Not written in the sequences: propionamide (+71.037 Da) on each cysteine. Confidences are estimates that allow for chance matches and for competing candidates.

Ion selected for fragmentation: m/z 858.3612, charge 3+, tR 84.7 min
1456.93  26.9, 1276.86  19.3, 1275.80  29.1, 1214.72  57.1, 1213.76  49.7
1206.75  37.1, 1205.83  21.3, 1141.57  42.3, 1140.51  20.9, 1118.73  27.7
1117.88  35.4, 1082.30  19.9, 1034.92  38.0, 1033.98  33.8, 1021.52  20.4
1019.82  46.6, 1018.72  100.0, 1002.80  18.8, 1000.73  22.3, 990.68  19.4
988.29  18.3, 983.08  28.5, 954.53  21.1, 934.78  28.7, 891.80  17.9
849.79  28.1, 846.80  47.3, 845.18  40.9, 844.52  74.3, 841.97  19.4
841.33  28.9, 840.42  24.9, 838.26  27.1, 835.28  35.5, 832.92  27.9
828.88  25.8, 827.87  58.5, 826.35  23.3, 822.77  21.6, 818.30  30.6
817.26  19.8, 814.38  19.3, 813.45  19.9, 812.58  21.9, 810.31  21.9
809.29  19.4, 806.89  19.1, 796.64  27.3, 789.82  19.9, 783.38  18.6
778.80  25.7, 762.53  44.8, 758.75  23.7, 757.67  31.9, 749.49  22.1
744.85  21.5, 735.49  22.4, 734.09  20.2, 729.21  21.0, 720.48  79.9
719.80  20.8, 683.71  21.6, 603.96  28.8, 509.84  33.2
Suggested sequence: IGSM[Oxidation]DELEEGESYVCSSDNFFK
Reliability: strong
Alternative assignments: nothing close
PTMs: oxidation on M4 | Elemental formula: C109H161N25O43S2 | Intensity explained: 29% | Bonds covered: 7 of 21 | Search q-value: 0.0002 | Taxon: Homo sapiens | Order not fixed by the main ion series: I1-L7, E9-E11, S12-Y13, S17-K22
Explained peaks:
mz,ion
1018.72,y_8
844.52,y_7
1019.82,y_8 M+1
762.53,b_7
1206.75,b_11
1117.88,y_9
757.67,y_6
603.96,b_11^2
1118.73,y_9 M+1
1456.93,b_13
778.80,b_14^2
1000.73,y_8-H2O
729.21,b_13^2
841.97,y_14^2
891.80,b_8

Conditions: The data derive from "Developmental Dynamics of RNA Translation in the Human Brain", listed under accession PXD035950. The origin of the sample is Homo sapiens. Experimental condition: material: neurons. Proteolytic enzyme: trypsin. Acquisition details: instrument LTQ Orbitrap Velos, fragmentation CID. Fragment tolerance: 0.5 m/z.